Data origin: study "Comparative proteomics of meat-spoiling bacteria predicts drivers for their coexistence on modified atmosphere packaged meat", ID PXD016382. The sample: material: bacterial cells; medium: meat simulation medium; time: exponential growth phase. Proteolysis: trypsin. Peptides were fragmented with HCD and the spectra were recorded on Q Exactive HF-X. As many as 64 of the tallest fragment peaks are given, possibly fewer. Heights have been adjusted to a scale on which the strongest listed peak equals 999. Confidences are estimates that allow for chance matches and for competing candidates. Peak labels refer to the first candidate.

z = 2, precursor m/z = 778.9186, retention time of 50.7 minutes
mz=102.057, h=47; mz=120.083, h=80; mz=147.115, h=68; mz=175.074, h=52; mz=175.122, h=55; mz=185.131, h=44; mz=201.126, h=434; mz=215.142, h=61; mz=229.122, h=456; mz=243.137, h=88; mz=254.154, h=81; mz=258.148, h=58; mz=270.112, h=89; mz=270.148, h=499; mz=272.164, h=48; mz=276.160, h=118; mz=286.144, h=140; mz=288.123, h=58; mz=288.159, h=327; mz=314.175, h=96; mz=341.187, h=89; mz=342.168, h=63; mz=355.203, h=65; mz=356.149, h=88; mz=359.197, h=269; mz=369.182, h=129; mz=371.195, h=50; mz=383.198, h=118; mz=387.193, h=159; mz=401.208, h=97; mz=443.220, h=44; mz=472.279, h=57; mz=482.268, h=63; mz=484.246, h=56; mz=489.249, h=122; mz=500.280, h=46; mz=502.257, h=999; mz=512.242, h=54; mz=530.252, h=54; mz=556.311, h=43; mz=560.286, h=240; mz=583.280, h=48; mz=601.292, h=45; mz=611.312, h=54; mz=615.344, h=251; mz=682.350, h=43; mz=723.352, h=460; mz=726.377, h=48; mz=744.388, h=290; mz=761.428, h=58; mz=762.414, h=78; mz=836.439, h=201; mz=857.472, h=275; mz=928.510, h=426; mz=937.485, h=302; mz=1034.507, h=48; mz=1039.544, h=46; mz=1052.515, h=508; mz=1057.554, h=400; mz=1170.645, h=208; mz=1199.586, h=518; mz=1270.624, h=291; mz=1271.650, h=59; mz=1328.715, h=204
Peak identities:
m/z 147.115: y1 +K
m/z 276.160: y2 +E
m/z 502.257: y4 +PE
m/z 615.344: y5 +L
m/z 744.388: y6 +E
m/z 857.472: y7 +I
m/z 928.510: y8 +A
m/z 1057.554: y9 +E
m/z 1170.645: y10 +L
m/z 1328.715: y12 +GT
m/z 229.122: b2 +VE
m/z 286.144: b3 +G
m/z 387.193: b4 +T
m/z 500.280: b5 +L
m/z 484.246: y4-H2O
m/z 726.377: y6-H2O
m/z 1039.544: y9-H2O
m/z 369.182: b4-H2O
m/z 482.268: b5-H2O
m/z 611.312: b6-H2O
m/z 682.350: b7-H2O
m/z 201.126: a2
m/z 258.148: a3
m/z 185.131: internal-AI
m/z 215.142: internal-TL
m/z 243.137: internal-LE
m/z 254.154: internal-GTL-H2O
m/z 270.112: internal-EGT-H2O
m/z 272.164: internal-GTL
m/z 288.123: internal-EGT
m/z 314.175: internal-LEA
m/z 356.149: internal-PEE
m/z 401.208: internal-EGTL
m/z 443.220: internal-EAIE
m/z 102.057: imm(E)
Best hit: VEGTLEAIELPEEK (confidence 0.99)
Modifications: none
Elemental formula: C68H113N15O26
Intensity explained: 54%
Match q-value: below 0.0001
Observed mass: 1555.823 Da
Likely interfering peptide: SSLAFDTLYAEGQR (2+, m/z 779.39): b2 175.074, y1 175.122, b3 288.159, b4 359.197, y4 489.249, y5 560.286, y6 723.352, y7 836.439, y8 937.485, y9 1052.515, y10 1199.586, y11 1270.624